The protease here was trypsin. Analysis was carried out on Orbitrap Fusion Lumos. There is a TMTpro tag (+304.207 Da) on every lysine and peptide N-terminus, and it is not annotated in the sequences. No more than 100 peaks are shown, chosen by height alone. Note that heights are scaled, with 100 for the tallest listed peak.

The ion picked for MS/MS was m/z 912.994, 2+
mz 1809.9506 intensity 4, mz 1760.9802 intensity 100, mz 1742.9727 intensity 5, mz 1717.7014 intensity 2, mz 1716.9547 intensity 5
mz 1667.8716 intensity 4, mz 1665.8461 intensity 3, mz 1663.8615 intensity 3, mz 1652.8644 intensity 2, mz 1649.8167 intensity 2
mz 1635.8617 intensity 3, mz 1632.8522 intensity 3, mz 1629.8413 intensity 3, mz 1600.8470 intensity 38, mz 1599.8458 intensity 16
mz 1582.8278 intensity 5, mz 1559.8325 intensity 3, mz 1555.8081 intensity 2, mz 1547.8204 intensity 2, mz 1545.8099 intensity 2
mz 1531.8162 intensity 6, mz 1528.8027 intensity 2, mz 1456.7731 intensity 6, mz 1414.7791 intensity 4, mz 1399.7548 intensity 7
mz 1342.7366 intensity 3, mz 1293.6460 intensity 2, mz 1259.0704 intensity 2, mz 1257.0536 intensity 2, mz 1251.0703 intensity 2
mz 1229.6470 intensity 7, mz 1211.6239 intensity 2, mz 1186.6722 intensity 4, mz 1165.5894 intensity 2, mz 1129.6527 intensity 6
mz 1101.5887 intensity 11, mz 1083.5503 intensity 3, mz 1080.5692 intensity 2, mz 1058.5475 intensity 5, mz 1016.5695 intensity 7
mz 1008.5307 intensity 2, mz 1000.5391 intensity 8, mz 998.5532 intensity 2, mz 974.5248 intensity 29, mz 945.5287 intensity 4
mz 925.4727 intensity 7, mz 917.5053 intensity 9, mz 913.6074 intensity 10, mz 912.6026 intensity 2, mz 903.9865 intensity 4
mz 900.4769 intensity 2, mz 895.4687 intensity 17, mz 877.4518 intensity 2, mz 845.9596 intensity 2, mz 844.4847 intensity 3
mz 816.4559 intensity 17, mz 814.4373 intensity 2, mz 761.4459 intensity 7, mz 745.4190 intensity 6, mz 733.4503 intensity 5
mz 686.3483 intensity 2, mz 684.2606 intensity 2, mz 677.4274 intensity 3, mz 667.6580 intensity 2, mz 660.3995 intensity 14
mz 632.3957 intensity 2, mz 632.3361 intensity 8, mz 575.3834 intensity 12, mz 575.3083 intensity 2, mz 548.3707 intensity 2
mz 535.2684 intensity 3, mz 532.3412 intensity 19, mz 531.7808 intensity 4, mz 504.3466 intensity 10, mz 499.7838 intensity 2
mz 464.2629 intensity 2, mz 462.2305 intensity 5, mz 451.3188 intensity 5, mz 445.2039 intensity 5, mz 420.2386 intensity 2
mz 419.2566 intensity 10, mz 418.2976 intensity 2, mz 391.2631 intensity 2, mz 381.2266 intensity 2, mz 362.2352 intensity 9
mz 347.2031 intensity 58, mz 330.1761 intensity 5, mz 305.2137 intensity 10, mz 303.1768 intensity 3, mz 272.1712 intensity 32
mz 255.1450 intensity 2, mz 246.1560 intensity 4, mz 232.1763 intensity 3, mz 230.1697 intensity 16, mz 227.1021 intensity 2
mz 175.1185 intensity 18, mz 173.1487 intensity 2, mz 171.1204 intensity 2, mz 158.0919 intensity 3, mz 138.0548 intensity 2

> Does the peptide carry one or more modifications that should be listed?
Yes. Mods: oxidation on M6.

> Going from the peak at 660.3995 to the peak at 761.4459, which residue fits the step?
Delta = 101.0464; match: threonine (T) (residue mass 101.0477).

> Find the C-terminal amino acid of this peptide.
Arginine, R.

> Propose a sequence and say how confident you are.
GGLQTM[Oxidation]TALGIDTAR 99%

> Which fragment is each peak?
175.1185: y1 +R, 246.1560: y2 +A, 347.2031: y3 +T, 462.2305: y4 +D, 575.3083: y5 +I, 632.3361: y6 +G, 745.4190: y7 +L, 816.4559: y8 +A, 917.5053: y9 +T, 1165.5894: y11 +TM[Oxidation], 1293.6460: y12 +Q, 362.2352: b1 +G, 419.2566: b2 +G, 532.3412: b3 +L, 660.3995: b4 +Q, 761.4459: b5 +T, 1080.5692: b8 +M[Oxidation]TA, 158.0919: y1-NH3, 330.1761: y3-NH3, 445.2039: y4-NH3, 900.4769: y9-NH3, 1000.5391: y10-CH4SO, 1101.5887: y11-CH4SO, 1229.6470: y12-CH4SO, 1342.7366: y13-CH4SO, 1399.7548: y14-CH4SO, 844.4847: b6-CH4SO, 945.5287: b7-CH4SO, 1016.5695: b8-CH4SO, 1129.6527: b9-CH4SO, 1186.6722: b10-CH4SO, 1414.7791: b12-CH4SO, 1632.8522: b14-H2O, 391.2631: a2, 504.3466: a3, 733.4503: a5, 903.9865: p-H2O++, 305.2137: whole tag

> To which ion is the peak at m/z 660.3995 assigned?
The identity of the m/z 660.3995 peak is b4: the first 4 residues (GGLQ), charge 1+.

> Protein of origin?
Integrin alpha-1 (Itga1, Q3V3R4), residues 244 to 258.

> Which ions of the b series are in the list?
b1, b2, b3, b4, b5 and b8.

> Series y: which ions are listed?
y1, y2, y3, y4, y5, y6, y7, y8, y9, y11 and y12.